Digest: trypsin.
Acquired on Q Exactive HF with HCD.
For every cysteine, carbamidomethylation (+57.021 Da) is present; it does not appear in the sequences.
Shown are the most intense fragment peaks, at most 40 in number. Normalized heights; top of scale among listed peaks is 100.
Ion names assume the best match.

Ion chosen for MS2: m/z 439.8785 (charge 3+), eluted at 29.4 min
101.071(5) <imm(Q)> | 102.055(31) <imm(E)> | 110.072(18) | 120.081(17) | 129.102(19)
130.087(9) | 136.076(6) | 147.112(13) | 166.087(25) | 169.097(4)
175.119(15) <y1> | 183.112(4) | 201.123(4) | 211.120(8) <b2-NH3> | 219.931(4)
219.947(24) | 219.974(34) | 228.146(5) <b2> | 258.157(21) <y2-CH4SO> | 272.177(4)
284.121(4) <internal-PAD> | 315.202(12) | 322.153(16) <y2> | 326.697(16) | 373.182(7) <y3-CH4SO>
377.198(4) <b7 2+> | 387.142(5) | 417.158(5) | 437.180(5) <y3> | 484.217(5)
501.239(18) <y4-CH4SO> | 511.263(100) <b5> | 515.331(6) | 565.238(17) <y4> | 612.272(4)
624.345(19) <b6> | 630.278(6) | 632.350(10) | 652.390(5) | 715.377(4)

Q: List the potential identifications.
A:
1) ARPADIEQDM[+15.9949]R [confident, 99%]

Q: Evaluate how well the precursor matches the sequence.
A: Computed m/z 439.8787, giving -0.5 ppm error.

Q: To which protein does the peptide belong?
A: Protein hu-li tai shao (hts, Q02645), residues 25 to 35.

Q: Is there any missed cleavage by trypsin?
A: Count: 0.